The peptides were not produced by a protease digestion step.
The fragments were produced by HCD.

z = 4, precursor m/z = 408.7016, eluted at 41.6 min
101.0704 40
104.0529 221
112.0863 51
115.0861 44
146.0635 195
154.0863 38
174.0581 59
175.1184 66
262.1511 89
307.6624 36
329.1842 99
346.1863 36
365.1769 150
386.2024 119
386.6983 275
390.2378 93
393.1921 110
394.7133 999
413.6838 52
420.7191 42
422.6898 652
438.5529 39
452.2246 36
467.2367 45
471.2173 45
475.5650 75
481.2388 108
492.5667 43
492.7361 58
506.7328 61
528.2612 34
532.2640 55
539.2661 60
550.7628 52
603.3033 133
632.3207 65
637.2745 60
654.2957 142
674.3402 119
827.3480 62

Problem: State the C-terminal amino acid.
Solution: Arginine (R).

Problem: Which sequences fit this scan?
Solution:
1) (ac)-MQRRDDPAARMSR	99%

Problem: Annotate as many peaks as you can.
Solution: 101.0704 -> imm. Q, 104.0529 -> imm. M, 112.0863 -> imm. R-NH3, 146.0635 -> a1, 174.0581 -> b1, 175.1184 -> y1, 262.1511 -> y2, 307.6624 -> b4++, 346.1863 -> y6++, 365.1769 -> b5++, 386.2024 -> y7-NH3++, 393.1921 -> y3, 394.7133 -> y7++, 413.6838 -> b6-H2O++, 422.6898 -> b6++, 452.2246 -> y8++, 471.2173 -> b7++, 506.7328 -> b8++, 532.2640 -> y4-NH3, 603.3033 -> y5-NH3, 674.3402 -> y6-NH3, 827.3480 -> b6-NH3

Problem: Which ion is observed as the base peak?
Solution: Ion y7++ is the peak at m/z 394.7133: the last 7 residues (PAARMSR), charge 2+.

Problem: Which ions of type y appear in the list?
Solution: y1, y2, y3, y6, y7 and y8.

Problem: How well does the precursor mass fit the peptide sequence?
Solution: Taking 408.7018 as the calculated m/z, the error equals -0.4 ppm.